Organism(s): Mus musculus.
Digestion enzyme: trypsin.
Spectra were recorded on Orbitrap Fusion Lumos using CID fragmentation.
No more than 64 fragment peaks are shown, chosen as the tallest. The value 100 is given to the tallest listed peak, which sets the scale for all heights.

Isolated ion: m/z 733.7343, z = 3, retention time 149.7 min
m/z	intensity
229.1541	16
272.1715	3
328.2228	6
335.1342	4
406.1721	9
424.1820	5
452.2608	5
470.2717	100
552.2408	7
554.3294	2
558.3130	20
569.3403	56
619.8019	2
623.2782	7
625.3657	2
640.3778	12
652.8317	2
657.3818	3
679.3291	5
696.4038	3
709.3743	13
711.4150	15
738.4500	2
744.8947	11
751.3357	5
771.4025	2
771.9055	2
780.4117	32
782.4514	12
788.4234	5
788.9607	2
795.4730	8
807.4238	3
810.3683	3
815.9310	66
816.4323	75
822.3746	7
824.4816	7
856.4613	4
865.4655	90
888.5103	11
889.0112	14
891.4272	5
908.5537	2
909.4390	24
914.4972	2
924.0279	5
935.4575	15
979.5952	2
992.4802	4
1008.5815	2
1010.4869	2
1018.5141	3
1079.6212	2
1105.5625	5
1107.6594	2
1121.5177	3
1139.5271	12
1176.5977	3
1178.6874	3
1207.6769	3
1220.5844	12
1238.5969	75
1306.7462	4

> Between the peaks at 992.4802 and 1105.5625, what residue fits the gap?
The gap is 113.0823, which matches leucine or isoleucine (L/I), residue mass 113.0841.

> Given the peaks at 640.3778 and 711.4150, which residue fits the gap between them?
Taking the difference yields 71.0372, in agreement with alanine (A), residue mass 71.0371.

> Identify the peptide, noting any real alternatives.
(pyro)-QPGSAQAQALGLAQLAAAVPTPR, 0.99

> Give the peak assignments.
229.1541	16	none
272.1715	3	y(2)
328.2228	6	none
335.1342	4	b(4)-18
406.1721	9	b(5)-18
424.1820	5	b(5)
452.2608	5	y(4)-18
470.2717	100	y(4)
552.2408	7	b(6)
554.3294	2	none
558.3130	20	none
569.3403	56	y(5)
619.8019	2	none
623.2782	7	b(7)
625.3657	2	none
640.3778	12	y(6)
652.8317	2	none
657.3818	3	none
679.3291	5	none
696.4038	3	none
709.3743	13	none
711.4150	15	y(7)
738.4500	2	none
744.8947	11	none
751.3357	5	b(8)
771.4025	2	none
771.9055	2	none
780.4117	32	none
782.4514	12	y(8)
788.4234	5	none
788.9607	2	y(16)^2
795.4730	8	none
807.4238	3	none
810.3683	3	none
815.9310	66	none
816.4323	75	none
822.3746	7	b(9)
824.4816	7	y(17)^2
856.4613	4	none
865.4655	90	none
888.5103	11	y(18)^2
889.0112	14	y(18)^2 iso1
891.4272	5	none
908.5537	2	none
909.4390	24	none
914.4972	2	none
924.0279	5	y(19)^2
935.4575	15	b(10)
979.5952	2	none
992.4802	4	b(11)
1008.5815	2	none
1010.4869	2	none
1018.5141	3	none
1079.6212	2	none
1105.5625	5	b(12)
1107.6594	2	none
1121.5177	3	none
1139.5271	12	none
1176.5977	3	b(13)
1178.6874	3	none
1207.6769	3	none
1220.5844	12	none
1238.5969	75	none
1306.7462	4	none

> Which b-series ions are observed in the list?
b5, b6, b7, b8, b9, b10, b11, b12 and b13.